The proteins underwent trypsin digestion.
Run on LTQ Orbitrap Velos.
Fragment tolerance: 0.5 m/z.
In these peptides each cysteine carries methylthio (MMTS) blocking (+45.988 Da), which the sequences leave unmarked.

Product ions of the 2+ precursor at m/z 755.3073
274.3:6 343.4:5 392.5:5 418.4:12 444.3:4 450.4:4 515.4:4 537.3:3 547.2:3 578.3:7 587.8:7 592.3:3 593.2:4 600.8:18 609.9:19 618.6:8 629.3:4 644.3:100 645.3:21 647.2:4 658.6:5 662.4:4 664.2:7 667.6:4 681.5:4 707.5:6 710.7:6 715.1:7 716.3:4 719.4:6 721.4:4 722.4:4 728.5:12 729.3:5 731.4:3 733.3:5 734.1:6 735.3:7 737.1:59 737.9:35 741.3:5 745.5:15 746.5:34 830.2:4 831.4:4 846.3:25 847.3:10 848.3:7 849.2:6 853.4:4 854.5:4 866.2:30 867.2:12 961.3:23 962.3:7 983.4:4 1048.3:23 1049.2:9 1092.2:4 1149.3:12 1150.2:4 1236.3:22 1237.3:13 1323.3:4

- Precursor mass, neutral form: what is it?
  Multiplying (m/z − 1.00728) by 2 gives a neutral mass of 1508.600 Da.

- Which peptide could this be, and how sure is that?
  1. WSSTSDSDPEGGER, 99%

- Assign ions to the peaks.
  547.2 y5, 609.9 y12-H2O++, 618.6 y12++, 644.3 y6, 645.3 y6 iso1, 662.4 y13++, 664.2 b6, 733.3 b7-H2O, 741.3 y7-H2O, 746.5 p-H2O++, 846.3 y8, 847.3 y8 iso1, 866.2 b8, 867.2 b8 iso1, 961.3 y9, 962.3 y9 iso1, 1048.3 y10, 1049.2 y10 iso1, 1092.2 b10, 1149.3 b11 or y11, 1236.3 y12, 1237.3 y12 iso1

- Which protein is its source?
  Neural proliferation differentiation and control protein 1 (BEMITA_LOCUS13089, A0A9P0G633), residues 60 to 73.

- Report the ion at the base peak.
  The ion y6 accounts for m/z 644.3: the last 6 residues (PEGGER), charge 1+.

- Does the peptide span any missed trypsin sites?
  None.